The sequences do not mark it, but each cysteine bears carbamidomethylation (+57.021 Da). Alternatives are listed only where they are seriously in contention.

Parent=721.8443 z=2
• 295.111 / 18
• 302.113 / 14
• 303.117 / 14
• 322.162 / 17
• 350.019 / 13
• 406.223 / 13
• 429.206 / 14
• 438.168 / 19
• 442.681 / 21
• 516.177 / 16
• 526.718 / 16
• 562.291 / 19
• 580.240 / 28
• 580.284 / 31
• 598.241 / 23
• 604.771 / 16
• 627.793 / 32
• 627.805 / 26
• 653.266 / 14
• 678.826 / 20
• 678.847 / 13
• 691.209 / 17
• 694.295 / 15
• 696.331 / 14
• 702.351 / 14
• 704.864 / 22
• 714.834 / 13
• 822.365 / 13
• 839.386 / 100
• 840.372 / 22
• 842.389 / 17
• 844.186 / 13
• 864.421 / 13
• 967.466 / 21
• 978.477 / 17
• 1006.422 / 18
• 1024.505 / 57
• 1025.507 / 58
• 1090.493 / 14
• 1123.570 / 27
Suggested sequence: STMVGKPYMETAK - 0.90
PTMs: none
Chemical formula: C62H103N15O20S2
Precursor error: -14.2 ppm
Matched intensity: 39%
Bond coverage: 5 of 12
Neutral mass: 1441.674 Da
Peptide ends: one end was not made by the enzyme
Explained peaks:
302.113 b(3)-H2O
562.291 y(10) 2+
604.771 b(11)-NH3 2+
627.805 y(11) 2+
822.365 y(7)-NH3
839.386 y(7)
864.421 b(8)
1024.505 y(9)
1025.507 y(9) iso1
1123.570 y(10)

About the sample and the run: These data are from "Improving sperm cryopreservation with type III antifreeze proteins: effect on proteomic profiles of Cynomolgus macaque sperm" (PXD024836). Sample conditions: organism: Macaca fascicularis; material: sperm. Peptides were produced with trypsin as the protease. Mass spectrometer: timsTOF Pro.